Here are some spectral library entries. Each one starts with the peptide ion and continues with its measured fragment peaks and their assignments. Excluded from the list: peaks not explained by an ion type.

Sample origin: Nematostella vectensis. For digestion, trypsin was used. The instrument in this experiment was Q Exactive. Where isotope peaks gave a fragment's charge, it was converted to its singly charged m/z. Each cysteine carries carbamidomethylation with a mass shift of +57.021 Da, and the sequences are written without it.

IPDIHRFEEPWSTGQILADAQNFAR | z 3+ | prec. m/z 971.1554
326.171	8	b3
635.324	8	y5
706.363	35	y6
821.388	39	y7
892.424	74	y8
953.967	32	b16^2+
1005.509	100	y9
1008.521	15	b8
1094.541	14	b19-18^2+
1118.590	50	y10
1137.567	48	b9
1194.600	15	b21-17^2+
1234.622	15	b10
1246.658	11	y11
1303.680	15	y12
1392.701	15	a11
1404.718	10	y13
1420.704	26	b11
1491.761	11	y14
1507.726	23	b12
1591.776	7	b13-17
1665.811	13	b14
1774.888	16	y16
1793.857	91	b15
2020.008	14	b17
2091.069	6	b18
2473.199	15	y21
2798.373	10	y24
Confidence: 99%